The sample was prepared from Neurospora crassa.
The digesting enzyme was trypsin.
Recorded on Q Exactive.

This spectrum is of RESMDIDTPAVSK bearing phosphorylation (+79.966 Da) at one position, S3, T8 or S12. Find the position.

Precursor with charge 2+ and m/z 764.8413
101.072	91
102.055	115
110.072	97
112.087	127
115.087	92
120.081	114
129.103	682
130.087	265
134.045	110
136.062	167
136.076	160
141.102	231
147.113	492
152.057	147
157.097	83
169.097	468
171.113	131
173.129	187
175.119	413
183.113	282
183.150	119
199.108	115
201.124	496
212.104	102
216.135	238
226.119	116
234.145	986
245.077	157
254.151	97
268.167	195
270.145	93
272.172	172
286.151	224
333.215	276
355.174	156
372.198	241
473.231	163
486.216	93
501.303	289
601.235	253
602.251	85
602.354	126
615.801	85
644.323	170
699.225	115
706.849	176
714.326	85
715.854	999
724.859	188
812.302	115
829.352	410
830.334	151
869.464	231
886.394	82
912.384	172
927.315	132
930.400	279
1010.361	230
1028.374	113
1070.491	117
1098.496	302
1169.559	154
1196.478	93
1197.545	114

The residue carrying it is S3: RES[Phospho]MDIDTPAVSK. The assignment to S3 agrees with y6 at 602.354, b5 at 699.225 and b7 at 927.315, while the assignment to T8 does not. A modification at S3 accounts for y2 at 234.145, y3 at 333.215 and y5 at 501.303, whereas one at S12 does not.

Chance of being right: 0.99
Peak identities: parent-H3PO4^2+ (715.85), y2 (234.15), y1-H2O (129.10), y1 (147.11), int(PA) (169.10), b7-H3PO4 (829.35), b10-H3PO4 (1098.50), y5 (501.30), b8-H3PO4 (930.40), y3 (333.22), y1-NH3 (130.09), b5-H3PO4 (601.24), y2-H2O (216.14), int(PA-CO) (141.10), b8-H2O (1010.36), b2 (286.15), int(PAV) (268.17), b3-H3PO4 (355.17), b7 (927.32), int(AV) (171.11), imm(R-NH3) (112.09), y6 (602.35), int(TP) (199.11), imm(E) (102.06), b5 (699.23), b6 (812.30), b11-H3PO4 (1197.55), b8 (1028.37), int(TPA) (270.15), b4-H3PO4 (486.22), b10 (1196.48), b6-H3PO4 (714.33)